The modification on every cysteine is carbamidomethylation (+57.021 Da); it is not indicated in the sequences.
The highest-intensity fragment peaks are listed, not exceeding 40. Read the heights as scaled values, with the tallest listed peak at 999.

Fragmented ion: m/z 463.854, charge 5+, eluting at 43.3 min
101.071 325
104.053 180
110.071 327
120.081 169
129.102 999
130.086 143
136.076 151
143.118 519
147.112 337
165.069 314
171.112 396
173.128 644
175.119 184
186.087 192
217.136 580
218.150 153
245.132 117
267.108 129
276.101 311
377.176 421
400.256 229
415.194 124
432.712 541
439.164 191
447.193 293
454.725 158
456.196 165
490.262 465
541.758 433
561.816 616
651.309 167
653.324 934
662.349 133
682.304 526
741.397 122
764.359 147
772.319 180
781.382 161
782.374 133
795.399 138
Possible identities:
1. VAQGAKPGEGGQLPGHKVDATVAK | 0.60
2. another sequence or form | 0.40
Ion assignments: imm Q at 101.07, imm H at 110.07, y1-H2O+ at 129.10, y1-NH3+ at 130.09, a2+ at 143.12, y1+ at 147.11, b2+ at 171.11, y2+ at 218.15, y4-H2O+ at 400.26, y11++ at 561.82
Probable co-eluting peptide: M(+15.99)QYLSDR, 2+, precursor 464.71. Ions: y1+ at 175.12, b2+ at 276.10, y3+ at 377.18, b3+ at 439.16, y4+ at 490.26, y5+ at 653.32, y6+ at 781.38

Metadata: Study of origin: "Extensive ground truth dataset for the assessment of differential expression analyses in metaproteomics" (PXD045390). Protein digestion was performed with trypsin. MS/MS on Orbitrap Exploris 480, fragmentation by HCD.